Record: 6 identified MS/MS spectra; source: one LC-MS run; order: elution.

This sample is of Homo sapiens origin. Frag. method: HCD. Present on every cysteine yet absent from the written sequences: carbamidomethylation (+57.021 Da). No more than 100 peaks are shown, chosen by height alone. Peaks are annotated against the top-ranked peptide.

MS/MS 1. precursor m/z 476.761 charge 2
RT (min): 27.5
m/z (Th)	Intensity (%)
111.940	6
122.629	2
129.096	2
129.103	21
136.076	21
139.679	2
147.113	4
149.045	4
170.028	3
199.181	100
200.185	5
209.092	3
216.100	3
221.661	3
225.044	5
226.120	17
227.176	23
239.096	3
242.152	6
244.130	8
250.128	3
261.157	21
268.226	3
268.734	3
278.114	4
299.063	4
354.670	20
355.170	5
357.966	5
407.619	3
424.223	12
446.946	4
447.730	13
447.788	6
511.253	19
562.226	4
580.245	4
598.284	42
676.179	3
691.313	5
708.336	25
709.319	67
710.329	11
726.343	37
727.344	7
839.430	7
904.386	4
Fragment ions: 129.103 -> y1-H2O, 136.076 -> immonium Y, 147.113 -> y1, 199.181 -> a2, 200.185 -> a2 isotope, 216.100 -> int. QS, 227.176 -> b2, 242.152 -> int. LQ, 244.130 -> y2-NH3, 261.157 -> y2, 278.114 -> int. YN, 354.670 -> y6-H2O^2, 355.170 -> y6-H2O^2 isotope, 424.223 -> y3, 511.253 -> y4, 598.284 -> y5, 708.336 -> y6-H2O, 709.319 -> y6-NH3, 726.343 -> y6, 727.344 -> y6 isotope, 839.430 -> y7
Hits:
1. LLQSSYNK | confident
Mods: none | Source protein: Small ribosomal subunit protein mS29 (DAP3, P51398) | Position in protein: 168-175 | Measured neutral mass: 951.507 Da

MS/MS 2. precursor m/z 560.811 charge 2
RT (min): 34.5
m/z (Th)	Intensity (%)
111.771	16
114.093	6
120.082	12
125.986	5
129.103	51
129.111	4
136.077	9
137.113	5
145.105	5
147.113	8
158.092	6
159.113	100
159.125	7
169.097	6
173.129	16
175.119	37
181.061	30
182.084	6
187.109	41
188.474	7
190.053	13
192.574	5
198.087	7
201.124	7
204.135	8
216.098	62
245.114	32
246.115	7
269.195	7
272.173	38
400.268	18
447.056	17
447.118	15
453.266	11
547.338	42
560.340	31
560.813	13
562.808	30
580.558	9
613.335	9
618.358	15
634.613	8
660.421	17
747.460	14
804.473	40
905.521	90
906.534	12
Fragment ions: 120.082 -> immonium F, 158.092 -> y1-NH3, 173.129 -> int. SL-CO, 175.119 -> y1, 198.087 -> b2-H2O, 201.124 -> int. SL, 216.098 -> b2, 272.173 -> y2, 400.268 -> y3, 453.266 -> y8^2, 547.338 -> y4, 560.813 -> p^2, 660.421 -> y5, 747.460 -> y6, 804.473 -> y7, 905.521 -> y8
Hits:
1. SQTGSLFKPR | confident
Mods: none | Source protein: Small ribosomal subunit protein mS29 (DAP3, P51398) | Position in protein: 311-320 | Measured neutral mass: 1119.607 Da

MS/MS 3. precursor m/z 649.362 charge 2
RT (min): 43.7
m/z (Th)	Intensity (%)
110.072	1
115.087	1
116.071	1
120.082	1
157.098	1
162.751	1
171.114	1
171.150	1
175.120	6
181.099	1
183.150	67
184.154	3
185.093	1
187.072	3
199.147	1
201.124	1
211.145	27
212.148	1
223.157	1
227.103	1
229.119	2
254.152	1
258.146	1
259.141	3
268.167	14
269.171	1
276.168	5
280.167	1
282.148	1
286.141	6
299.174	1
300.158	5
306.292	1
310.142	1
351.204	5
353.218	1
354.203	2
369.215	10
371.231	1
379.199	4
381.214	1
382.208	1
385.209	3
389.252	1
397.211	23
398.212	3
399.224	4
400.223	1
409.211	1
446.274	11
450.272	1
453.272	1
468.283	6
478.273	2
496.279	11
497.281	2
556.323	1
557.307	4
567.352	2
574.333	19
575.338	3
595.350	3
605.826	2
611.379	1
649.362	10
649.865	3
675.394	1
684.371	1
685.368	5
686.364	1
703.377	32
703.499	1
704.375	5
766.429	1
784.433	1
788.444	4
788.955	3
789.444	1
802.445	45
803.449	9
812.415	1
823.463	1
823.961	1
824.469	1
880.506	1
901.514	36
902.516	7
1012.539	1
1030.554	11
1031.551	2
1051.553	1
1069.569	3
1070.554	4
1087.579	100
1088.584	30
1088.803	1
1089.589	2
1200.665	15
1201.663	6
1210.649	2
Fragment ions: 171.114 -> int. LG, 171.150 -> int. VV-CO, 175.120 -> y1, 183.150 -> a2, 184.154 -> a2 isotope, 187.072 -> int. GE, 199.147 -> int. VV, 201.124 -> int. EV-CO, 211.145 -> b2, 212.148 -> b2 isotope, 229.119 -> int. EV, 259.141 -> y2-NH3, 268.167 -> b3, 269.171 -> b3 isotope, 276.168 -> y2, 282.148 -> int. LGE-H2O, 286.141 -> int. GEV, 299.174 -> int. QGI, 300.158 -> int. LGE, 369.215 -> a4, 379.199 -> b4-H2O, 385.209 -> int. GEVV, 389.252 -> y3, 397.211 -> b4, 398.212 -> b4 isotope, 399.224 -> int. LGEV, 400.223 -> int. QGIT, 446.274 -> y4, 468.283 -> a5, 478.273 -> b5-H2O, 496.279 -> b5, 497.281 -> b5 isotope, 556.323 -> y5-H2O, 557.307 -> y5-NH3, 567.352 -> a6, 574.333 -> y5, 575.338 -> y5 isotope, 595.350 -> b6, 649.362 -> p^2, 649.865 -> p^2 isotope, 685.368 -> y6-H2O, 703.377 -> y6, 704.375 -> y6 isotope, 784.433 -> y7-H2O, 802.445 -> y7, 803.449 -> y7 isotope, 901.514 -> y8, 902.516 -> y8 isotope, 1012.539 -> y9-H2O, 1030.554 -> y9, 1031.551 -> y9 isotope, 1069.569 -> y10-H2O, 1070.554 -> y10-NH3, 1087.579 -> y10, 1088.584 -> y10 isotope, 1089.589 -> y10 2nd isotope, 1200.665 -> y11, 1201.663 -> y11 isotope
Hits:
1. PLGEVVEQGITR | confident
Mods: none | Source protein: Small ribosomal subunit protein mS29 (DAP3, P51398) | Position in protein: 221-232 | Measured neutral mass: 1296.709 Da

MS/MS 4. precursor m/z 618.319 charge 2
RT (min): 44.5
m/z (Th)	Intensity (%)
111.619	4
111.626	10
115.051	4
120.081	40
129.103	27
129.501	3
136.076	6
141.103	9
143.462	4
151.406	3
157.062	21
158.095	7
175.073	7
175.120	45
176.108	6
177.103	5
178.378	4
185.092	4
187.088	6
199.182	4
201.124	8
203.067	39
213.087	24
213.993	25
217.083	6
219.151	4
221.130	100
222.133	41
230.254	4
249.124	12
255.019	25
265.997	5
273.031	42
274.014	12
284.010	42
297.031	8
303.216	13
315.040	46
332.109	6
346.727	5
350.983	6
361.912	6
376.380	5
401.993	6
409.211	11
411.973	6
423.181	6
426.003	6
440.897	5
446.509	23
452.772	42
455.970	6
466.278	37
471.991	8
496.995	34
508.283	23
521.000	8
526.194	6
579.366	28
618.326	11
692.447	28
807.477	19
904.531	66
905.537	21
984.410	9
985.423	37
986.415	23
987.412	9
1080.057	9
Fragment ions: 136.076 -> immonium Y, 158.095 -> y1-NH3, 175.073 -> a2, 175.120 -> y1, 203.067 -> b2, 303.216 -> y2, 332.109 -> b3, 346.727 -> y5^2, 452.772 -> y7^2, 466.278 -> y3, 508.283 -> y8-H2O^2, 579.366 -> y4, 692.447 -> y5, 807.477 -> y6, 904.531 -> y7, 905.537 -> y7 isotope
Hits:
1. SDEPDILYKR | confident
Mods: none | Source protein: Small ribosomal subunit protein uS10m (MRPS10, P82664) | Position in protein: 66-75 | Measured neutral mass: 1234.623 Da

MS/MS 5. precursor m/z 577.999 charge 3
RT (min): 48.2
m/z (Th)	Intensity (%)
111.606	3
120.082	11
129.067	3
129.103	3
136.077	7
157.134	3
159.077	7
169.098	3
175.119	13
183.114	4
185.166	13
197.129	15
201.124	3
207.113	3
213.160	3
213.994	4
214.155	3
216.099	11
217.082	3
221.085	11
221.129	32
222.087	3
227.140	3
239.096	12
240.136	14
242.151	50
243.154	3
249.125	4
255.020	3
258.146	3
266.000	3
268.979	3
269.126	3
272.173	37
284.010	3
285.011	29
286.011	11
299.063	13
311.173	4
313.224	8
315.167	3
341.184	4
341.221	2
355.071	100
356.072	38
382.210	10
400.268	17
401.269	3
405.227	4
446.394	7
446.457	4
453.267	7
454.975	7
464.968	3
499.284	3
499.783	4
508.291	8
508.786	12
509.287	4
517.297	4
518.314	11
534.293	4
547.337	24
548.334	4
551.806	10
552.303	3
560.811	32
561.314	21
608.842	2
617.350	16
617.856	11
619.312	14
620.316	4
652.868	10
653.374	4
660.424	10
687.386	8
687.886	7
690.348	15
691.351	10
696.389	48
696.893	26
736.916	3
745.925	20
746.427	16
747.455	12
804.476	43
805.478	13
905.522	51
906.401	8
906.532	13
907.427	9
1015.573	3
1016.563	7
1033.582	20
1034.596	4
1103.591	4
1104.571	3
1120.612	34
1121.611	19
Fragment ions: 120.082 -> immonium F, 129.067 -> b2, 159.077 -> int. SA, 175.119 -> y1, 183.114 -> int. LS-H2O, 185.166 -> int. IV-CO, 201.124 -> int. LS, 213.160 -> int. IV, 214.155 -> a3, 216.099 -> int. SQ, 240.136 -> int. VSA-H2O, 242.151 -> b3, 243.154 -> b3 isotope, 258.146 -> int. VSA, 272.173 -> y2, 313.224 -> a4, 341.221 -> b4, 400.268 -> y3, 401.269 -> y3 isotope, 453.267 -> y8^2, 499.284 -> b6, 508.291 -> y9-H2O^2, 508.786 -> y9-NH3^2, 509.287 -> y9-NH3^2 isotope, 517.297 -> y9^2, 547.337 -> y4, 551.806 -> y10-H2O^2, 552.303 -> y10-H2O^2 isotope, 560.811 -> y10^2, 561.314 -> y10^2 isotope, 608.842 -> y11-NH3^2, 617.350 -> y11^2, 617.856 -> y11^2 isotope, 652.868 -> y12^2, 653.374 -> y12^2 isotope, 660.424 -> y5, 687.386 -> y13-H2O^2, 687.886 -> y13-H2O^2 isotope, 696.389 -> y13^2, 696.893 -> y13^2 isotope, 736.916 -> y14-H2O^2, 745.925 -> y14^2, 746.427 -> y14^2 isotope, 747.455 -> y6, 804.476 -> y7, 805.478 -> y7 isotope, 905.522 -> y8, 906.532 -> y8 isotope, 1015.573 -> y9-H2O, 1016.563 -> y9-NH3, 1033.582 -> y9, 1103.591 -> y10-NH3, 1120.612 -> y10, 1121.611 -> y10 isotope
Hits:
1. GAIVSALSQTGSLFKPR | confident
Mods: none | Source protein: Small ribosomal subunit protein mS29 (DAP3, P51398) | Position in protein: 304-320 | Measured neutral mass: 1730.975 Da

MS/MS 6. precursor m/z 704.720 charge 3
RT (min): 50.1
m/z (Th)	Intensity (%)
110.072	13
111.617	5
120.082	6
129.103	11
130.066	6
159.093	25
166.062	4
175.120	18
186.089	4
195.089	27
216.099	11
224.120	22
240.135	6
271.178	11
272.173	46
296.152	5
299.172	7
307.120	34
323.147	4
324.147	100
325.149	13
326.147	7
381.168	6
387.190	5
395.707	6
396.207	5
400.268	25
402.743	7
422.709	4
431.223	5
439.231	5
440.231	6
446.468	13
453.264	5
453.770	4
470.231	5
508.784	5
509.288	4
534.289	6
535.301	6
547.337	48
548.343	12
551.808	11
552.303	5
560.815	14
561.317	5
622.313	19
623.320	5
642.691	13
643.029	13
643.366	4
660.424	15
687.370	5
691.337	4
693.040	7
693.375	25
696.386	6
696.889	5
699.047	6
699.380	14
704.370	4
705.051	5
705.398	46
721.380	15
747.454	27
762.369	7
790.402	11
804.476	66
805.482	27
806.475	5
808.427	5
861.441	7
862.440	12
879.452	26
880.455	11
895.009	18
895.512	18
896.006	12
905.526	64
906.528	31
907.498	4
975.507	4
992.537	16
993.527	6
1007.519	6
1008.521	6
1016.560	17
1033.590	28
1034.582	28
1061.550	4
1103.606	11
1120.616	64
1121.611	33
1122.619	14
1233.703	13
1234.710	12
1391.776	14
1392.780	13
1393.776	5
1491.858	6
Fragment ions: 110.072 -> immonium H, 120.082 -> immonium F, 159.093 -> immonium W, 175.120 -> y1, 186.089 -> int. GGA, 195.089 -> int. HG, 216.099 -> int. SQ, 272.173 -> y2, 296.152 -> a2, 299.172 -> int. GGAI, 323.147 -> int. HGGA, 324.147 -> b2, 325.149 -> b2 isotope, 381.168 -> b3, 395.707 -> b8-H2O^2, 396.207 -> b8-H2O^2 isotope, 400.268 -> y3, 402.743 -> y7^2, 431.223 -> b9-H2O^2, 440.231 -> b9^2, 453.264 -> y8^2, 453.770 -> y8^2 isotope, 508.784 -> y9-NH3^2, 509.288 -> y9-NH3^2 isotope, 547.337 -> y4, 548.343 -> y4 isotope, 551.808 -> y10-H2O^2, 552.303 -> y10-NH3^2, 560.815 -> y10^2, 561.317 -> y10^2 isotope, 622.313 -> b6, 623.320 -> b6 isotope, 642.691 -> y19^3, 643.029 -> y19^3 isotope, 643.366 -> y19^3 2nd isotope, 660.424 -> y5, 696.386 -> y13^2, 696.889 -> y13^2 isotope, 699.047 -> p-NH3^3, 699.380 -> p-NH3^3 isotope, 721.380 -> b7, 747.454 -> y6, 790.402 -> b8-H2O, 804.476 -> y7, 805.482 -> y7 isotope, 861.441 -> b9-H2O, 879.452 -> b9, 880.455 -> b9 isotope, 895.009 -> y18^2, 895.512 -> y18^2 isotope, 896.006 -> y18^2 2nd isotope, 905.526 -> y8, 906.528 -> y8 isotope, 992.537 -> b10, 1016.560 -> y9-NH3, 1033.590 -> y9, 1061.550 -> b11-H2O, 1120.616 -> y10, 1121.611 -> y10 isotope, 1122.619 -> y10 2nd isotope, 1233.703 -> y11, 1234.710 -> y11 isotope, 1391.776 -> y13, 1392.780 -> y13 isotope, 1393.776 -> y13 2nd isotope
Hits:
1. WHGGAIVSALSQTGSLFKPR | confident
Mods: none | Source protein: Small ribosomal subunit protein mS29 (DAP3, P51398) | Position in protein: 301-320 | Measured neutral mass: 2111.138 Da